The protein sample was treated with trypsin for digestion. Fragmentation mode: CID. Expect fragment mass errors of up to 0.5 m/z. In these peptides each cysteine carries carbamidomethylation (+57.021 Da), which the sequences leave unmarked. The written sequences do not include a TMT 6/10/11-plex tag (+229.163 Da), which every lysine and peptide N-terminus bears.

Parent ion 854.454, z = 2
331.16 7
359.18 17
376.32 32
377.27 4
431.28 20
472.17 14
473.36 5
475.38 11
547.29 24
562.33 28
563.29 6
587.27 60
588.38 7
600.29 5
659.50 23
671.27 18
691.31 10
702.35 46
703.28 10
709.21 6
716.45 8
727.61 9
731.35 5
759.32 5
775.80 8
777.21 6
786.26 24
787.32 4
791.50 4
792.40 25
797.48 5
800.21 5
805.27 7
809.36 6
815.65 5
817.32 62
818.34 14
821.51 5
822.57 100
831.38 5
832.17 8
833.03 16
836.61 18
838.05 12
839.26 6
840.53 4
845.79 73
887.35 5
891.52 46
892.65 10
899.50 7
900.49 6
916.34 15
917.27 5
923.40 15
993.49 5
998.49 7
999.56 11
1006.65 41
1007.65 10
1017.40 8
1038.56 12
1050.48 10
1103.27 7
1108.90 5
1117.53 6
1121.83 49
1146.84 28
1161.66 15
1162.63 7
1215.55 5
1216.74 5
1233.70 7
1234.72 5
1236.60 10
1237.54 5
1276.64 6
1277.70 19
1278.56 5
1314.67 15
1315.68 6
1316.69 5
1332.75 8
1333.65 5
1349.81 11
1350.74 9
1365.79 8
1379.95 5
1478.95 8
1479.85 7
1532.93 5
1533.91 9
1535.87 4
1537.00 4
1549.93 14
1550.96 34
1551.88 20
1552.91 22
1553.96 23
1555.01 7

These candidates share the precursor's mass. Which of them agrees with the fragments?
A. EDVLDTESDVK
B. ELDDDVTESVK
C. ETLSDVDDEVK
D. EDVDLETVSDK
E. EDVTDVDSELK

Answer: B (ELDDDVTESVK). The b and y ions that match come to 7 for A, 20 for B, 7 for C, 5 for D and 5 for E.

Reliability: high
Assigned peaks: 331.16 -> a1, 359.18 -> b1, 376.32 -> y1, 377.27 -> y1+i, 472.17 -> b2, 473.36 -> b2+i, 475.38 -> y2, 562.33 -> y3, 563.29 -> y3+i, 587.27 -> b3, 588.38 -> b3+i, 691.31 -> y4, 702.35 -> b4, 703.28 -> b4+i, 792.40 -> y5, 817.32 -> b5, 818.34 -> b5+i, 845.79 -> p-H2O^2, 891.52 -> y6, 892.65 -> y6+i, 916.34 -> b6, 917.27 -> b6+i, 999.56 -> b7-H2O, 1006.65 -> y7, 1007.65 -> y7+i, 1017.40 -> b7, 1215.55 -> b9-H2O, 1233.70 -> b9, 1234.72 -> b9+i, 1236.60 -> y9, 1237.54 -> y9+i, 1314.67 -> b10-H2O, 1315.68 -> b10-H2O+i, 1332.75 -> b10 or y10-NH3, 1349.81 -> y10, 1350.74 -> y10+i